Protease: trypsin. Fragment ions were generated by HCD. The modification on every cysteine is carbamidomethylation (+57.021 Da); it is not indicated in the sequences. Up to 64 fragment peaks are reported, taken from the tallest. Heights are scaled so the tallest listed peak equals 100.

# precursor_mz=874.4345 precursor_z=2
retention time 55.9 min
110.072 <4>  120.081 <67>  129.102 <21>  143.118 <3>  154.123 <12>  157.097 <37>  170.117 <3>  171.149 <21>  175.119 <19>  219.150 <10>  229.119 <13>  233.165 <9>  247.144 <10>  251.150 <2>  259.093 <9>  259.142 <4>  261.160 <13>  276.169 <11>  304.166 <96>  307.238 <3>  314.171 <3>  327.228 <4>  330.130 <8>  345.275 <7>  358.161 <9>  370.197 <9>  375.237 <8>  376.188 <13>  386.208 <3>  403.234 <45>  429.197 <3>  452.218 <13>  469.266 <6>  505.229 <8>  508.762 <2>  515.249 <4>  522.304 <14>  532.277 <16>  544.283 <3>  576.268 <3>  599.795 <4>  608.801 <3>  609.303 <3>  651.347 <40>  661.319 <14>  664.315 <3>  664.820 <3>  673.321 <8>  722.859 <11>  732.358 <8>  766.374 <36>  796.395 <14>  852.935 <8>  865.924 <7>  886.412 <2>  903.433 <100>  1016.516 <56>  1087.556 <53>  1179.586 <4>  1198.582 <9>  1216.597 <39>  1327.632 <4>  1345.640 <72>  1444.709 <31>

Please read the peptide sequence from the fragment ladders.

Precursor: m/z 874.4345; charge: 2+; neutral mass: 1746.854 Da.

y series, read from the C-terminus, starting from water plus a proton (19.018):
y1 175.119: +156.101 = R
y2 276.169: +101.050 = T
y3 375.237: +99.068 = V
y4 522.304: +147.067 = F
y5 651.347: +129.043 = E
y6 766.374: +115.027 = D
y7 903.433: +137.059 = H
y8 1016.516: +113.083 = L/I
y9 1087.556: +71.040 = A
y10 1216.597: +129.041 = E
y11 1345.640: +129.043 = E
y12 1444.709: +99.069 = V
Whole peptide (MH+) minus the last y ion: 303.15 = possibly F + R, or M(+15.99) + R (order not shown)

b fragments, read from the N-terminus, starting with one proton (1.007):
b ion 157.097: +156.090 = possibly R, or G + V (order not shown)
b ion 304.166: +147.069 = F
b ion 403.234: +99.068 = V
b ion 532.277: +129.043 = E
b ion 661.319: +129.042 = E
b ion 732.358: +71.039 = A

These singly charged ions give only part of the sequence: <gap 156.090>FVEEALHDEFVTR. I and L are not distinguished.

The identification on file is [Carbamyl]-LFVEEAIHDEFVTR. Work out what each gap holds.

[Carbamyl]-L accounts for the 156.090 gap (calc. 156.090).
Total: 1746.858 Da calculated, 1746.854 Da from the precursor.

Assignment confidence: highly likely, 90%
Peak assignments: y(7) = 903.43 | b(2) = 304.17 | y(11) = 1345.64 | imm(F) = 120.08 | y(8) = 1016.52 | y(9) = 1087.56 | b(3) = 403.23 | y(5) = 651.35 | y(10) = 1216.60 | b(1) = 157.10 | y(6) = 766.37 | y(12) = 1444.71 | a(1) = 129.10 | y(1) = 175.12 | b(4) = 532.28 | y(4) = 522.30 | y(13)^2 = 796.40 | b(5) = 661.32 | int FVE = 376.19 | y(7)^2 = 452.22 | int VE = 229.12 | y(2) = 276.17 | y(12)^2 = 722.86 | int FV = 247.14 | int FV-28 = 219.15 | int VEE = 358.16 | y(10)-18 = 1198.58 | int EE = 259.09 | y(3) = 375.24 | y(11)^2 = 673.32 | b(6) = 732.36 | int FVEE = 505.23 | int EEA = 330.13 | prec-17^2 = 865.92 | imm(H) = 110.07 | y(2)-17 = 259.14 | y(10)-18^2 = 599.80 | y(11)-18 = 1327.63 | y(10)^2 iso1 = 609.30 | y(10)^2 = 608.80 | y(9)^2 = 544.28 | y(11)-18^2 iso1 = 664.82 | int EAI = 314.17 | y(11)-18^2 = 664.32 | int VEEA = 429.20 | y(7)-17 = 886.41 | y(8)^2 = 508.76 | int IH = 251.15